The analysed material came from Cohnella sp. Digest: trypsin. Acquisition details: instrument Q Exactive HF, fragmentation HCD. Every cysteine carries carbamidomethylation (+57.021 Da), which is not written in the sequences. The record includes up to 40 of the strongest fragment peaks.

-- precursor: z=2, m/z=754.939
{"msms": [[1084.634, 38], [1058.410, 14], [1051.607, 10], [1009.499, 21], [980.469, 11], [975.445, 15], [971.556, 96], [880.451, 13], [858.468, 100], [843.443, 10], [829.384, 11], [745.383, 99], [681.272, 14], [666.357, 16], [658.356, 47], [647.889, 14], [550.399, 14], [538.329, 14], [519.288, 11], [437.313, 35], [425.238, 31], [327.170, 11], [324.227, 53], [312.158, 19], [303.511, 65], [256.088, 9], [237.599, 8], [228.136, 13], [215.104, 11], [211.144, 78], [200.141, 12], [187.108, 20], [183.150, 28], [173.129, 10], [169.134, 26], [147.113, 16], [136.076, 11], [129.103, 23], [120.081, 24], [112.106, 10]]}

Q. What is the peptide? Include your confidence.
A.
#1 DVPLILLSPDTLGR (99%)

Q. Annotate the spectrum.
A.
858.468: y8
745.383: y7
971.556: y9
211.144: int(PL)
324.227: int(PLI)
658.356: y6
1084.634: y10
437.313: int(PLIL)
425.238: b4
183.150: int(PL-CO)
187.108: a2
312.158: b3
550.399: int(PLILL)
538.329: b5
647.889: y12^2+
215.104: b2

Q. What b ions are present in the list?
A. b2, b3, b4 and b5.

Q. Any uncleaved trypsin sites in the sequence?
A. None.